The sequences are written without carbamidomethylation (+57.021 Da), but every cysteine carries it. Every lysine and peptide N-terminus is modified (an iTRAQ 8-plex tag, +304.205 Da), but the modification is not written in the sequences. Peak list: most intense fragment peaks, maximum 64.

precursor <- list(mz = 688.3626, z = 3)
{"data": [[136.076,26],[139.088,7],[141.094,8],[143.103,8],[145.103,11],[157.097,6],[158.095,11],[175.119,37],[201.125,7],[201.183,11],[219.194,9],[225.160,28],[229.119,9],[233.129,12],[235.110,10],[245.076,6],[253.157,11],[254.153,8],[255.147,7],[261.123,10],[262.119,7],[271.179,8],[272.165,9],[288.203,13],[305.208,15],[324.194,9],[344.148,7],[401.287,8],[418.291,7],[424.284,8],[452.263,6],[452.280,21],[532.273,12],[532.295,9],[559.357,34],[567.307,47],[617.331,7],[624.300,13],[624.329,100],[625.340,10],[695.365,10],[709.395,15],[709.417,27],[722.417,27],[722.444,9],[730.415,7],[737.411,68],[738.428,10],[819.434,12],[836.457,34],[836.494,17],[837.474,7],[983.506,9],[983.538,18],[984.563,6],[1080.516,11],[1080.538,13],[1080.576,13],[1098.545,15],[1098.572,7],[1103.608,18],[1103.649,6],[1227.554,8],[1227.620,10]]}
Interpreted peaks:
ion	m/z
y1 +R	175.119
y2 +L	288.203
y3 +L	401.287
y5 +GT	559.357
y6 +Y	722.417
y7 +N	836.457
y8 +F	983.538
y9 +D	1098.545
b1 +F	452.280
b2 +D	567.307
b3 +G	624.329
b4 +I	737.411
b7 +VED	1080.538
b8 +F	1227.620
y1-NH3	158.095
y2-NH3	271.179
y7-NH3	819.434
a1	424.284
a4	709.417
int(VE-CO)	201.125
int(VE)	229.119
int(ED)	245.076
int(FN)	262.119
int(VED)	344.148
imm(Y)	136.076
Likeliest peptide: FDGIVEDFNYGTLLR
Probability: 99%
Mods: only the fixed ones
Calculated mass: 2062.0678 Da
Mass error: -0.9 ppm
Explained intensity: 59%
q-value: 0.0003
Protein match: Polysaccharide biosynthesis domain-containing protein (PBDC1, A0ABI7VRZ0)
Protein's organism: Felis catus
Stretches of unproven order: V5-E6, G11-T12

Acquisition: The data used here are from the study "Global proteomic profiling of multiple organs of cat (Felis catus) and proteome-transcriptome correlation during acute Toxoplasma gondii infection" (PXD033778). The sample originates from Felis catus. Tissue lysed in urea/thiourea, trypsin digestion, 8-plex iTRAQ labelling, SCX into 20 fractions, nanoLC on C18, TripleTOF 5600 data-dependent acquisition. Sample conditions: time: 7 days post-infection. The sample was digested using trypsin. Instrument | TripleTOF 5600.